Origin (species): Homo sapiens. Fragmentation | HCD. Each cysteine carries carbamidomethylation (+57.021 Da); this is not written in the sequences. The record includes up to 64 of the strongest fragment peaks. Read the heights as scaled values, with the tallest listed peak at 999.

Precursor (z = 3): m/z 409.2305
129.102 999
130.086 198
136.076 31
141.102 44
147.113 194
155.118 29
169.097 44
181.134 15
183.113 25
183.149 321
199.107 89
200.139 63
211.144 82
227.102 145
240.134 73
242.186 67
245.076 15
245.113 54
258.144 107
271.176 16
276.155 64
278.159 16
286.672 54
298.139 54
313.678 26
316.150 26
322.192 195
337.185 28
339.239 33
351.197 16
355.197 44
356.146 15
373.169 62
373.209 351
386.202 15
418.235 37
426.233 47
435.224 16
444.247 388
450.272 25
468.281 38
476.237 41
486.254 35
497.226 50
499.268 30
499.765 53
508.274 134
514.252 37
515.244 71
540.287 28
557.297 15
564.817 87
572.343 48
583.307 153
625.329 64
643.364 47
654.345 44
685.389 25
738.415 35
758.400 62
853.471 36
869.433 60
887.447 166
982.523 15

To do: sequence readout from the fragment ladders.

The precursor is at m/z 409.2305, its charge is 3+, and its neutral mass is 1224.670 Da.

The y series is read from the C-terminus and starts from water plus a proton (19.018):
y1 147.113: +128.095 = K
y2 276.155: +129.042 = E
y3 373.209: +97.054 = P
y4 444.247: +71.038 = A
y5 572.343: +128.096 = K
y7 758.400: +186.057 = maybe A + D, or E + G; order not shown
y8 887.447: +129.047 = E
Difference between MH+ and the last y ion: 338.23 = an unresolved gap

b series from the N-terminal end, starting value H+ (1.007):
b2 211.144: +210.137 = maybe L/I + P; order not shown
b3 339.239: +128.095 = K
b4 468.281: +129.042 = E
b5 583.307: +115.026 = D
b6 654.345: +71.038 = A
b8 853.471: +199.126 = maybe A + K; order not shown
Last b -> MH+ - H2O (whole peptide): 354.20 = an unresolved gap

So far the sequence reads [gap 210.137]KEDAKAPEK, with masses in place of the unread parts.

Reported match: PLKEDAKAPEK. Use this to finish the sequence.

The gap of 210.137 is PL, calculated 210.137.
The whole peptide comes to 1224.671 Da, against 1224.670 measured.

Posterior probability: 99%
What each peak is: 147.113 y1 +K; 276.155 y2 +E; 373.209 y3 +P; 444.247 y4 +A; 572.343 y5 +K; 286.672 y5++; 322.192 y6++ +A; 758.400 y7 +D; 887.447 y8 +E; 508.274 y9++ +K; 564.817 y10++ +L; 211.144 b2 +PL; 339.239 b3 +K; 468.281 b4 +E; 583.307 b5 +D; 654.345 b6 +A; 853.471 b8 +KA; 540.287 b10++ +PE; 129.102 y1-H2O; 130.086 y1-NH3; 258.144 y2-H2O; 355.197 y3-H2O; 426.233 y4-H2O; 278.159 y5-NH3++; 313.678 y6-NH3++; 869.433 y8-H2O; 435.224 y8-H2O++; 499.268 y9-H2O++; 499.765 y9-NH3++; 450.272 b4-H2O; 418.235 b8-H2O++; 183.149 a2; 141.102 internal AP-CO; 169.097 internal AP; 199.107 internal PE-CO; 200.139 internal AK; 227.102 internal PE; 242.186 internal LK; 245.076 internal ED; 271.176 internal AKA; 298.139 internal APE; 373.169 internal KED; 386.202 internal DAKA; 486.254 internal LKED